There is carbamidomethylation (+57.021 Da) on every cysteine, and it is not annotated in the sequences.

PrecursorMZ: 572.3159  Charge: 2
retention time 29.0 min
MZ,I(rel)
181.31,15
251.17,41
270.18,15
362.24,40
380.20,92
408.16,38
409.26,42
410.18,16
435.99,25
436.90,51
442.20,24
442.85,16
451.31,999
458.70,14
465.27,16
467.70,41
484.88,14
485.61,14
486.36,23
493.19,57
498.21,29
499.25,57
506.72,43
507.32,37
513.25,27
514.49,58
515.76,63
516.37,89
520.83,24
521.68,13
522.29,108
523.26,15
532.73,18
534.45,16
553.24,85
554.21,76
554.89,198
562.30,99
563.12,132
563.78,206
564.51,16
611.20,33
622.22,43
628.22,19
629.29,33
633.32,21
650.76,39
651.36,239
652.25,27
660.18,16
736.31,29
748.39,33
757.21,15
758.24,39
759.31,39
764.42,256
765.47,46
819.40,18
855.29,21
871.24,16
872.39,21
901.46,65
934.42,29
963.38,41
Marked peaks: y3 +QVR[+6.0201] (408.16), y4 +N (522.29), y5 +E (651.36), y6 +L (764.42), y7 +H (901.46), y7++ (451.31), y8++ +E (515.76), b3 +LEH (380.20), b4 +L (493.19), b5 +E (622.22), b6 +N (736.31), b8 +QV (963.38), y5-H2O (633.32), b3-H2O (362.24), p-H2O++ (563.12), y4 iso1 (523.26), y5 iso1 (652.25), y6 iso1 (765.47)
Rank 1: LEHLENQVR[+6.0201] (confidence 99%)
Molecular formula: C42[13C]6H80N16O16
Matched intensity: 56%
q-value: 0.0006
Protein match: BRI3-binding protein (Bri3bp, Q8BXV2)
Location: 226-234
Observed mass: 1142.617 Da

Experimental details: The sample material stems from Mus musculus. Peptides were produced with trypsin as the protease. Data acquired on LTQ Orbitrap. Low-resolution MS/MS; allow 0.5 m/z on fragment masses.